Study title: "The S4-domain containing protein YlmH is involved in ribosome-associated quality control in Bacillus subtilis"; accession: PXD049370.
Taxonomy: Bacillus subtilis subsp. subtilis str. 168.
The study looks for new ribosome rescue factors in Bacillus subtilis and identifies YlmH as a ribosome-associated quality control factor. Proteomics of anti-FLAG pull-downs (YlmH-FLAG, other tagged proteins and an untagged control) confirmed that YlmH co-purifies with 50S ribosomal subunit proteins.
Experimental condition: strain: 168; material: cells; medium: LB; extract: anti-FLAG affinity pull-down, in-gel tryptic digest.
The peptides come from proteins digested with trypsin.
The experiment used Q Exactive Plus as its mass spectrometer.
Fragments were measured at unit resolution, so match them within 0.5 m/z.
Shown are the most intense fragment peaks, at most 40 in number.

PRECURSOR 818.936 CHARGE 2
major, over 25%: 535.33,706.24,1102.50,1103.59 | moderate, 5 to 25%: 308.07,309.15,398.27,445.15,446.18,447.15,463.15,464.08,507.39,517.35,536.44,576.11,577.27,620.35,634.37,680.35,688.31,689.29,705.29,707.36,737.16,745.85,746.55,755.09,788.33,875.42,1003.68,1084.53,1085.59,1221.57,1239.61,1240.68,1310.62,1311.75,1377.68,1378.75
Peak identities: 1102.50 y10; 1103.59 y10 M+1; 535.33 b5; 1239.61 y11; 689.29 b13++; 755.09 y14++; 1377.68 b13; 705.29 y13++; 745.85 b14++ or y14-H2O++; 1310.62 y12; 1240.68 y11 M+1; 1084.53 y10-H2O; 446.18 y8++; 398.27 b4; 517.35 b5-H2O; 875.42 b8; 746.55 b7; 620.35 y11++; 1221.57 y11-H2O; 1378.75 b13 M+1; 507.39 a5; 634.37 y6; 1311.75 y12 M+1; 536.44 b5 M+1; 1003.68 b9
Putative peptide: KVVAHPNEQSGTELK (0.99)
Protein's organism: Bacillus subtilis
Stretches of unproven order: P6-N7, S10-E13, L14-K15